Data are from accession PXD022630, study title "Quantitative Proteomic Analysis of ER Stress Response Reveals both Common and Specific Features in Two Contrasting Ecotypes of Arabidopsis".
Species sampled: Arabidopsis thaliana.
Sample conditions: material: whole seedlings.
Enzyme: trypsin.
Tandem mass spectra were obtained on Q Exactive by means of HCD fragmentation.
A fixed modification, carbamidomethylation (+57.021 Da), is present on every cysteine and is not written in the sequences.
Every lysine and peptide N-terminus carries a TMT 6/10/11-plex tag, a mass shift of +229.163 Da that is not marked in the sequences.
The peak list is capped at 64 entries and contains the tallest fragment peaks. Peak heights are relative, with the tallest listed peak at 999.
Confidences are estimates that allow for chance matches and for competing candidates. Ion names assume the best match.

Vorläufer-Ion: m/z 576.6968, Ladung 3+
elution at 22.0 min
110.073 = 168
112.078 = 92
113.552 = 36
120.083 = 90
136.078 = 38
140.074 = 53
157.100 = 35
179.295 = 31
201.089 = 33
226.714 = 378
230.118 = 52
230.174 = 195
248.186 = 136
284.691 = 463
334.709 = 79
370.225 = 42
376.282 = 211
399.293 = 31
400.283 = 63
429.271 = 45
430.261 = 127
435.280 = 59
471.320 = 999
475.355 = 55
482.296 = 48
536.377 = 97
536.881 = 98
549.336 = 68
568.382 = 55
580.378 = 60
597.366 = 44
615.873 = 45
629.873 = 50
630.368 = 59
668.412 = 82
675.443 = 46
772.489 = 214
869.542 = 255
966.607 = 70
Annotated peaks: 376.282 y1 | 475.355 y2 | 675.443 y4 | 772.489 y5 | 869.542 y6 | 435.280 y6^2 | 966.607 y7 | 400.283 b2 | 471.320 b3 | 568.382 b4 | 201.089 internal-AE | 230.174 whole tag
Suggested sequence: VAAPPPPPPAEVK, probability 99%
Matched intensity: 47%; Backbone bonds with an ion: 9 of 12; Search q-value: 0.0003; Observed mass: 1727.069 Da; Order taken from the database: V1-A2, A10-E11